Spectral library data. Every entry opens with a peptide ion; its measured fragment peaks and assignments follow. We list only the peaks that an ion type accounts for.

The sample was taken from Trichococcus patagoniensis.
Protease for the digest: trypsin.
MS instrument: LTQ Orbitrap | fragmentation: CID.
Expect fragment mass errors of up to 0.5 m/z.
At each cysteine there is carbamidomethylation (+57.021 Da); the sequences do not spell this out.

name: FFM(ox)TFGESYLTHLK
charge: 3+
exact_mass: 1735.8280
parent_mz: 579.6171
peaks:
  259.92: 2  # y2
  267.05: 10  # a2
  294.69: 8  # b2
  397.17: 2  # y3
  431.26: 8  # y7++
  495.58: 4  # y8++
  498.35: 9  # y4
  524.33: 4  # y9++
  597.82: 3  # y10++
  611.25: 14  # y5
  612.39: 5  # y5 isotope
  648.35: 20  # y11++
  689.99: 6  # b5
  713.05: 21  # y12-H2O++ or y12-NH3++
  722.04: 100  # y12++
  795.54: 29  # y13++ or b13++
  861.45: 3  # y7
  963.25: 2  # b8
Estimated probability: 99%

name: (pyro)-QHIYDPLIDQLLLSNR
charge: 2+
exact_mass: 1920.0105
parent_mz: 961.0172
peaks:
  334.17: 12  # a3
  489.18: 14  # y4
  525.15: 21  # b4
  602.24: 14  # y5
  640.05: 68  # b5
  715.12: 11  # y6
  825.43: 11  # y7-H2O
  836.86: 18  # y14++
  843.54: 24  # y7
  850.18: 29  # b7
  951.76: 12  # prec-H2O++
  1071.50: 20  # y9
  1206.54: 13  # b10
  1281.58: 100  # y11
  1396.69: 50  # y12
  1432.51: 30  # b12
  1545.36: 42  # b13
  1559.44: 32  # y13
  1632.59: 7  # b14
Estimated probability: 99%

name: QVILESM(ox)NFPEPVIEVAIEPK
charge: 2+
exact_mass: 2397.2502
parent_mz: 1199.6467
peaks:
  557.21: 4  # y5
  583.00: 3  # b5
  785.02: 4  # y7
  898.30: 2  # y8
  899.29: 1  # y8 isotope
  913.18: 3  # b8-H2O
  914.26: 3  # b8-NH3
  931.20: 7  # b8
  1029.41: 6  # y18++
  1060.24: 9  # b9-H2O
  1061.31: 29  # b9-NH3
  1062.33: 3  # b9-NH3 isotope
  1085.90: 7  # y19++
  1094.29: 10  # y10
  1095.25: 3  # y10 isotope
  1320.48: 100  # y12
  1321.50: 11  # y12 isotope
  1467.51: 11  # y13
  1468.65: 2  # y13 isotope
  1500.33: 3  # b13
  1501.24: 1  # b13 isotope
  1581.50: 9  # y14
  1582.37: 3  # y14 isotope
  1613.41: 5  # b14
  1728.70: 2  # y15
  1815.61: 10  # y16
  1816.64: 5  # y16 isotope
  1944.79: 5  # y17
  1945.73: 1  # y17 isotope
Estimated probability: 99%